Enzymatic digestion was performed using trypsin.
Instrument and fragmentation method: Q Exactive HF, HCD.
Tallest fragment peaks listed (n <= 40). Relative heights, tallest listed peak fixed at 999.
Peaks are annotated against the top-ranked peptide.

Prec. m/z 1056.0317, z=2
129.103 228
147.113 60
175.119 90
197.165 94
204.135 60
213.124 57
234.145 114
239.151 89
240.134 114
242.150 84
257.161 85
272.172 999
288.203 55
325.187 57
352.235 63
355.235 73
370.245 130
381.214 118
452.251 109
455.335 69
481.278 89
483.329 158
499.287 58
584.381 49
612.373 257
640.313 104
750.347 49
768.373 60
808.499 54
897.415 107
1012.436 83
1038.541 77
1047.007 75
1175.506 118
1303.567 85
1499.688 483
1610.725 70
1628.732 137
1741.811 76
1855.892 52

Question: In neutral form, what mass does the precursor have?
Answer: 2110.049 Da, the result of (m/z minus 1.00728) times 2.

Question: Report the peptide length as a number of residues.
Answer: Residues: 18.

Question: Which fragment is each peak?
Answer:
y1 147.113
y2 234.145
y3 381.214
y4 452.251
y6 640.313
y7 768.373
y8 897.415
y9 1012.436
y10 1175.506
y11 1303.567
y13 1499.688
y13^2 750.347
y14 1628.732
y15 1741.811
b2 257.161
b3 370.245
b4 483.329
b5 612.373
b7 808.499
y1-18 129.103
y14-18 1610.725
b2-18 239.151
b2-17 240.134
b3-18 352.235
a4 455.335
a5 584.381
QL internal 242.150
PVQ internal 325.187
QLI internal 355.235

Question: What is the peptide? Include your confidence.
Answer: KQLIEPVQYDEQGMAFSK, probability 99%

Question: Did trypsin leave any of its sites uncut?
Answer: 1 missed: after K1.

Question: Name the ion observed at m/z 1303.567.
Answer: The peak at m/z 1303.567 is the ion y11, which here means the last 11 residues (QYDEQGMAFSK), charge 1+.